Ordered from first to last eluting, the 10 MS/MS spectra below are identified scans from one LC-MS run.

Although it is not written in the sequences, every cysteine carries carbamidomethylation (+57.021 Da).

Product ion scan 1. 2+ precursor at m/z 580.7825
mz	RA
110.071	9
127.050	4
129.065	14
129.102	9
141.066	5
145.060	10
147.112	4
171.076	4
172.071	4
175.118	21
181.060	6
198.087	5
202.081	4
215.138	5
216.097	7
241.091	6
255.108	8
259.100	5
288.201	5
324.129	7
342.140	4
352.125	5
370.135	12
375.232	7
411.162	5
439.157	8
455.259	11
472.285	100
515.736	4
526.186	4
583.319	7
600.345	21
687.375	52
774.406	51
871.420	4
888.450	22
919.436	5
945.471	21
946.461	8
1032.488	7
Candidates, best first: {"AGSGNSSQPSLR": 0.99}
Modified residues: none; Elemental formula: C45H77N17O19
Ion assignments: 472.29 -> y4; 687.38 -> y6; 774.41 -> y7; 888.45 -> y8; 175.12 -> y1; 600.35 -> y5; 945.47 -> y9; 129.07 -> b2; 370.14 -> b5-NH3; 455.26 -> y4-NH3; 145.06 -> int(GS); 255.11 -> b4-H2O; 375.23 -> y3; 583.32 -> y5-NH3; 216.10 -> b3; 241.09 -> int(SGN-H2O); 259.10 -> int(SGN); 288.20 -> y2; 198.09 -> b3-H2O; 202.08 -> int(NS); 172.07 -> int(GN); 871.42 -> y8-NH3; 127.05 -> int(GS-H2O)

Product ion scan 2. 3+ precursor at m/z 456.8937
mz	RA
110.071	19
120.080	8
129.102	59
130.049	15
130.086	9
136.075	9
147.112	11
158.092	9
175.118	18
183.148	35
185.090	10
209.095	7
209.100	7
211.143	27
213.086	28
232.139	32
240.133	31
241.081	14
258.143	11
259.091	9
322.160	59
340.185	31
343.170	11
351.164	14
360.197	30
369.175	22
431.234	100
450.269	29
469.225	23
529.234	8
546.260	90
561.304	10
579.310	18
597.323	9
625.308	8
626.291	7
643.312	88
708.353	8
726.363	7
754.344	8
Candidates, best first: {"EKPLEEPDAQGR": 0.99}
Modified residues: none; Elemental formula: C57H93N17O22
Ion assignments: 431.23 -> y4; 546.26 -> y5; 643.31 -> y6; 322.16 -> y6²⁺; 183.15 -> int(PL-CO); 232.14 -> y2; 240.13 -> b2-H2O; 340.19 -> int(PLE); 360.20 -> y3; 450.27 -> b4-H2O; 213.09 -> int(PD); 211.14 -> int(PL); 469.23 -> int(PLEE); 175.12 -> y1; 579.31 -> b5-H2O; 241.08 -> int(EE-H2O); 343.17 -> y3-NH3; 258.14 -> b2; 185.09 -> int(PD-CO); 597.32 -> b5; 259.09 -> int(EE); 158.09 -> y1-NH3; 625.31 -> y6-H2O; 529.23 -> y5-NH3; 754.34 -> y7-H2O; 708.35 -> b6-H2O; 726.36 -> b6; 626.29 -> y6-NH3

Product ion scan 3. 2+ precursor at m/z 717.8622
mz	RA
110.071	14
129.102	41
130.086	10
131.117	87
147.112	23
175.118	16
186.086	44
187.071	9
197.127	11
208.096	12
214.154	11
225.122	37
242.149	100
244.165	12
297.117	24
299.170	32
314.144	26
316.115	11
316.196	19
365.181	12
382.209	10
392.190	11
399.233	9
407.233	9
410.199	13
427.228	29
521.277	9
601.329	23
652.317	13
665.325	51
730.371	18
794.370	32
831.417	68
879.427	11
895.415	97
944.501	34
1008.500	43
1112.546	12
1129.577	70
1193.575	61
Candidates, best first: {"LQGQITEGSNM(ox)IK": 0.99}
Modified residues: oxidation on M11; Elemental formula: C59H103N17O22S
Ion assignments: 242.15 -> b2; 895.42 -> y8; 1129.58 -> y11-CH4SO; 831.42 -> y8-CH4SO; 1193.58 -> y11; 665.33 -> y6; 186.09 -> int(QG); 1008.50 -> y9; 129.10 -> y1-H2O; 225.12 -> b2-NH3; 944.50 -> y9-CH4SO; 299.17 -> b3; 794.37 -> y7; 427.23 -> b4; 314.14 -> int(QGQ); 147.11 -> y1; 601.33 -> y6-CH4SO; 730.37 -> y7-CH4SO; 652.32 -> y12-H2O²⁺; 410.20 -> b4-NH3; 214.15 -> a2; 130.09 -> y1-NH3; 187.07 -> int(EG); 399.23 -> a4; 407.23 -> y3; 521.28 -> y4

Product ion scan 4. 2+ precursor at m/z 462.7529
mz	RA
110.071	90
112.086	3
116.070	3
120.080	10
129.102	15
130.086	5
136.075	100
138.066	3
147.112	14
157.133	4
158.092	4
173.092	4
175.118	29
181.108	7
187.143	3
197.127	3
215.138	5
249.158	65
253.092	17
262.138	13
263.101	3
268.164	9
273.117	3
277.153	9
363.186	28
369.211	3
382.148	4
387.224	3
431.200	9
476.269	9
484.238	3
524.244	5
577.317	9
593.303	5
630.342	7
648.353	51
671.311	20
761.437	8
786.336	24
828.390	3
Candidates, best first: {"YIATITDK": 0.99}
Modified residues: none; Elemental formula: C42H69N9O14
Ion assignments: 136.08 -> imm Y; 249.16 -> a2; 648.35 -> y6; 363.19 -> y3; 129.10 -> y1-H2O; 147.11 -> y1; 262.14 -> y2; 577.32 -> y5; 277.15 -> b2; 476.27 -> y4; 761.44 -> y7; 630.34 -> y6-H2O; 130.09 -> y1-NH3; 215.14 -> int(TI); 173.09 -> int(AT); 187.14 -> int(TI-CO); 197.13 -> int(TI-H2O); 387.22 -> int(ATIT)

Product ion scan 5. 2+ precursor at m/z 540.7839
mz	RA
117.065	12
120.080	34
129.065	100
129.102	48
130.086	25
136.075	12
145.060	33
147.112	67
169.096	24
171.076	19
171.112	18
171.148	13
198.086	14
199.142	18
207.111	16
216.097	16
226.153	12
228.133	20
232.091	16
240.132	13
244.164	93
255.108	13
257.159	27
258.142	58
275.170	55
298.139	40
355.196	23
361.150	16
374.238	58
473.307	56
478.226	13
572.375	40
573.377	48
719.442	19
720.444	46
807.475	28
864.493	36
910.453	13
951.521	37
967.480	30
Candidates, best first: {"LGSSSNLQFK": 0.90}
Modified residues: none; Elemental formula: C47H77N13O16
Ion assignments: 147.11 -> y1; 258.14 -> b3; 129.10 -> y1-H2O; 120.08 -> imm F; 967.48 -> y9; 130.09 -> y1-NH3; 171.11 -> b2; 232.09 -> int(GSS); 240.13 -> b3-H2O; 910.45 -> y8
Further peaks fit a co-eluting peptide: GASGSFVVVQK, 2+, precursor 539.80. Ions: 129.07 -> b2; 216.10 -> b3; 275.17 -> y2; 374.24 -> y3; 473.31 -> y4; 572.38 -> y5; 719.44 -> y6

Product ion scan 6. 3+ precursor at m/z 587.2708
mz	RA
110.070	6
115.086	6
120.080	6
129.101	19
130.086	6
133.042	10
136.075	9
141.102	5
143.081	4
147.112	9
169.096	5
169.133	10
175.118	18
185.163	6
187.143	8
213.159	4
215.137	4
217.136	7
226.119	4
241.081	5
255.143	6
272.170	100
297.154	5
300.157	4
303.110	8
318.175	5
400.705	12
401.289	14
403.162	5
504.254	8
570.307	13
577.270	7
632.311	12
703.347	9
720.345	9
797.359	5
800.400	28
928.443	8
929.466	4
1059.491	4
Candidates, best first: {"AACLESAQEPAGAWGNK": 0.99}
Modified residues: only the fixed ones; Elemental formula: C74H114N22O26S
Ion assignments: 800.40 -> y8; 129.10 -> y1-H2O; 632.31 -> y6; 400.71 -> y8²⁺; 133.04 -> imm C(cam); 703.35 -> y7; 720.35 -> y14-H2O²⁺; 147.11 -> y1; 303.11 -> b3; 504.25 -> y4; 115.09 -> a2; 130.09 -> y1-NH3; 318.18 -> y3; 403.16 -> int(CLE); 297.15 -> int(PAGA); 226.12 -> int(PAG); 143.08 -> b2

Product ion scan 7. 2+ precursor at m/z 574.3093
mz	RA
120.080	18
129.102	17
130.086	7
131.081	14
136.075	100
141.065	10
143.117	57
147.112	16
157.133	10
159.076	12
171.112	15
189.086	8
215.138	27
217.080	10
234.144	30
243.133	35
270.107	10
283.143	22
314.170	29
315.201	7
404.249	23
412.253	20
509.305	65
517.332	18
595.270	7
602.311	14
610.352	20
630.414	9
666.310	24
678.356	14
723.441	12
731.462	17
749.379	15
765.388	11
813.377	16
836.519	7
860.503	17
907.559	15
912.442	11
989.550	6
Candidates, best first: {"ASEETLLGISK": 0.99}
Modified residues: none; Elemental formula: C49H86N12O19
Ion assignments: 234.14 -> y2; 404.25 -> y4; 517.33 -> y5; 860.50 -> y8; 731.46 -> y7; 129.10 -> y1-H2O; 147.11 -> y1; 131.08 -> a2; 159.08 -> b2; 270.11 -> b3-H2O; 141.07 -> b2-H2O; 630.41 -> y6; 130.09 -> y1-NH3; 989.55 -> y9

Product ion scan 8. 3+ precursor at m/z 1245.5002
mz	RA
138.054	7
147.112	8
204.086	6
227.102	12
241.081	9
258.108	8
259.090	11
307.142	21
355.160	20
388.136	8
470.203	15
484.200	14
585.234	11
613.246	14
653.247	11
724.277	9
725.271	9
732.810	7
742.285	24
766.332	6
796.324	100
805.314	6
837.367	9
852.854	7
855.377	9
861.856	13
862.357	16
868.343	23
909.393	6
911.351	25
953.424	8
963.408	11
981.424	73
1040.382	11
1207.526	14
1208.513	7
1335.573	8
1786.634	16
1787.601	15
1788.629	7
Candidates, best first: {"GSAPHSESDLPEQEEEILGSDDDEQEDPNDYCK": 0.90}
Modified residues: only the fixed ones; Elemental formula: C151H224N40O69S
Ion assignments: 796.32 -> y6; 981.42 -> b10; 911.35 -> y7; 742.29 -> int(PEQEEE); 868.34 -> b9; 307.14 -> y2; 355.16 -> int(PEQ); 862.36 -> b16²⁺ iso1; 1786.63 -> y15; 470.20 -> y3; 484.20 -> int(PEQE); 613.25 -> int(PEQEE); 1207.53 -> b12; 861.86 -> b16²⁺; 227.10 -> int(PE); 963.41 -> b10-H2O; 1040.38 -> y8; 259.09 -> int(EE); 585.23 -> y4; 653.25 -> int(PHSESD); 241.08 -> int(EE-H2O); 147.11 -> y1; 953.42 -> a10; 258.11 -> int(EQ); 388.14 -> int(EEE); 1335.57 -> b13; 852.85 -> b16-H2O²⁺; 732.81 -> b14²⁺; 909.39 -> b17-H2O²⁺

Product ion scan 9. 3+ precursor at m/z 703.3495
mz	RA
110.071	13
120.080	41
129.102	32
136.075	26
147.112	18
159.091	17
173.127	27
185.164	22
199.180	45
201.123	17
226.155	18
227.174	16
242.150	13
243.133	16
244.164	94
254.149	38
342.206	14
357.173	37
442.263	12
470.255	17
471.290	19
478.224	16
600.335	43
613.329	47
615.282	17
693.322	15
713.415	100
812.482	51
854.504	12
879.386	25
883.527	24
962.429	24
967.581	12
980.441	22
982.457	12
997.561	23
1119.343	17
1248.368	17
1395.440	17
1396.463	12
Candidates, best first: {"ILDM(ox)GFADTMNAVIENLPK": 0.99}
Modified residues: oxidation on M4; Elemental formula: C92H150N22O30S2
Ion assignments: 713.42 -> y6; 244.16 -> y2; 812.48 -> y7; 199.18 -> a2; 600.34 -> y5; 120.08 -> imm F; 357.17 -> int(IEN); 129.10 -> y1-H2O; 879.39 -> b8; 962.43 -> b9-H2O; 883.53 -> y8; 997.56 -> y9; 980.44 -> b9; 471.29 -> y4; 147.11 -> y1; 226.16 -> y2-H2O; 470.26 -> int(IENL); 243.13 -> int(IE); 227.17 -> b2; 693.32 -> b6; 442.26 -> y8²⁺

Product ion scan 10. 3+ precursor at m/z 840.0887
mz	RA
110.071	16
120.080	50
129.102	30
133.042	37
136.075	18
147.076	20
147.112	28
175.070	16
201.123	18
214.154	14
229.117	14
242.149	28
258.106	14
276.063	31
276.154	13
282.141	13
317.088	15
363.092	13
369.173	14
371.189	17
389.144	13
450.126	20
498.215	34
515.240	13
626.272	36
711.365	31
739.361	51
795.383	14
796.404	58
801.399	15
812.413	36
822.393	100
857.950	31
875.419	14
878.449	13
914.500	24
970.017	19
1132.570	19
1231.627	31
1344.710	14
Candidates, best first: {"SSCDLQILDAAIVEKIEEEVEK": 0.90}
Modified residues: only the fixed ones; Elemental formula: C107H180N26O41S
Ion assignments: 133.04 -> imm C(cam); 857.95 -> y15²⁺; 1231.63 -> y10; 129.10 -> y1-H2O; 147.11 -> y1; 914.50 -> y16²⁺; 450.13 -> b4; 147.08 -> a2; 1132.57 -> y9; 970.02 -> y17-NH3²⁺; 371.19 -> int(LDAA); 175.07 -> b2; 801.40 -> y14²⁺; 317.09 -> b3-H2O; 1344.71 -> y11; 258.11 -> int(DAA); 875.42 -> y7; 276.15 -> y2; 389.14 -> int(CDL); 363.09 -> int(SCD)

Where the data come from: The sample derives from Homo sapiens. RIPA lysis, anti-FLAG M2 bead immunoprecipitation, FASP trypsin digestion; nanoLC (C18, 60 min gradient) on Orbitrap Exploris 480 with FAIMS (-40/-60 V), DDA HCD, label-free. Sample details: strain: A549; material: cell lysate immunoprecipitate; genotype: FGFR3 overexpression; extract: anti-FLAG immunoprecipitation. The peptides come from proteins digested with trypsin. MS2 spectra: HCD, acquired on Orbitrap Exploris 480.